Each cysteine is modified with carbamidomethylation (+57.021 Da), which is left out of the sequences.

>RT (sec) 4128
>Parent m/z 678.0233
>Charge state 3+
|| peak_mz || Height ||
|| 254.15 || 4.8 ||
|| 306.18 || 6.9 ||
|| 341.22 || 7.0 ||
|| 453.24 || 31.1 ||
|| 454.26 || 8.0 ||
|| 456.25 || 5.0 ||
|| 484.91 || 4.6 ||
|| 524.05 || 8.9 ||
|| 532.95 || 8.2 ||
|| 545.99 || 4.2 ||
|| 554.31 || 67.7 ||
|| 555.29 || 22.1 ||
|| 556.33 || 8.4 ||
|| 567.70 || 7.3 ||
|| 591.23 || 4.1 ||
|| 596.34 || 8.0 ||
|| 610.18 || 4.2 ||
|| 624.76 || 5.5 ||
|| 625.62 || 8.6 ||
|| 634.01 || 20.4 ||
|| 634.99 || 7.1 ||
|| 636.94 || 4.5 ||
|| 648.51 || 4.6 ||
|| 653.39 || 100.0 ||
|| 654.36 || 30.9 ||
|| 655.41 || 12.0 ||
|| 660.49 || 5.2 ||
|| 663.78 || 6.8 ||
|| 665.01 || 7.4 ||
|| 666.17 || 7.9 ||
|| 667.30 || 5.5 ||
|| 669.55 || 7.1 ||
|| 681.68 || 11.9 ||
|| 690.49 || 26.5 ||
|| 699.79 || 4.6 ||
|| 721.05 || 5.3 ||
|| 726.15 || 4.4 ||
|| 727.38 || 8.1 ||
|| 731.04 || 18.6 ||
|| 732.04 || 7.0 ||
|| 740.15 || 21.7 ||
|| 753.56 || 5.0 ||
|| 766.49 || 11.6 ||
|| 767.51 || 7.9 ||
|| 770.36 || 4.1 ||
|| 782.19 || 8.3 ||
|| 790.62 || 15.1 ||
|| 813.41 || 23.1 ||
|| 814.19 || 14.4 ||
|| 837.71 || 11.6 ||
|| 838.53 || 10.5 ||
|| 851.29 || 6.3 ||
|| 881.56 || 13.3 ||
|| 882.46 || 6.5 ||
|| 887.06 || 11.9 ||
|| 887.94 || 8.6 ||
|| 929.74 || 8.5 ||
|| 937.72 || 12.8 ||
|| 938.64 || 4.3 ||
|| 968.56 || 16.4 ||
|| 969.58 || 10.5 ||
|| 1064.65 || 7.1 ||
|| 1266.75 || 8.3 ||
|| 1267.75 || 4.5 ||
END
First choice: SATVGTHPSLISDIVTFMR
Estimated confidence: 0.99
PTMs: none
Elemental formula: C89H146N24O28S
Error: +1.1 ppm
Explained intensity: 61%
Bond coverage: 11 of 18
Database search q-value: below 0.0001
Observed mass: 2031.048 Da
Order taken from the database: S1-A2, G5-I11
Interpreted peaks: 306.18 y2 | 341.22 b4-H2O | 453.24 y3 | 454.26 y3 M+1 | 484.91 y8 2+ | 524.05 b11-H2O 2+ | 532.95 b11 2+ | 554.31 y4 | 555.29 y4 M+1 | 634.01 b13 2+ | 653.39 y5 | 681.68 b14-H2O 2+ or y12-NH3 2+ | 731.04 b15-H2O 2+ | 740.15 b15 2+ | 766.49 y6 | 790.62 b16 2+ | 837.71 y15 2+ | 881.56 y7 | 882.46 y7 M+1 | 887.06 y16 2+ | 929.74 b18 2+ | 937.72 y17 2+ | 968.56 y8 | 969.58 y8 M+1 | 1064.65 b11 | 1266.75 b13 | 1267.75 b13 M+1

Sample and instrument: Organism(s): Cutibacterium granulosum DSM 20700. Peptides were generated by digestion with trypsin. Spectra from Orbitrap Fusion Lumos, fragmentation method CID. The fragment scans are low resolution (about ±0.5 m/z).